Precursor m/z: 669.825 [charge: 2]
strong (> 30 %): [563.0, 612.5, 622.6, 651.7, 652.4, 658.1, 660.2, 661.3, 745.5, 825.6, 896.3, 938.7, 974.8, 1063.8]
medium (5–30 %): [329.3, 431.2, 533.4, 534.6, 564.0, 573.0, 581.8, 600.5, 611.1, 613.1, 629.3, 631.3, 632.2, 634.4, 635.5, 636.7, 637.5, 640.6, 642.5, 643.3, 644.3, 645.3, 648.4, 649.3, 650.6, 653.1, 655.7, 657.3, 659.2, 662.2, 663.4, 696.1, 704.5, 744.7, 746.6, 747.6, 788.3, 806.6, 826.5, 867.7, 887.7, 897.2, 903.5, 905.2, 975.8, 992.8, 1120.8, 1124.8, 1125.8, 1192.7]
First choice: DVGELYEKEEK
Estimated probability: 99%
PTMs: none; Theoretical neutral mass: 1337.6351 Da; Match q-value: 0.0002; Measured neutral mass: 1337.635 Da
Annotated peaks:
533.4 → y4
563.0 → y9²⁺
612.5 → y10²⁺
661.3 → p-H2O²⁺
806.6 → b7
825.6 → y6
826.5 → y6+i
938.7 → y7
1063.8 → b9
1124.8 → y9
1125.8 → y9+i
1192.7 → b10

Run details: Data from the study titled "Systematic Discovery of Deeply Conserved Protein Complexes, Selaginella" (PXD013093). Source species: Selaginella moellendorffii. Conditions of this sample: run type: fraction series; material: green tissue; extract: native protein extract, size exclusion chromatography; fraction: SEC fraction 20. The protease here was trypsin. Instrument: Orbitrap Fusion Lumos. Expect fragment mass errors of up to 0.5 m/z.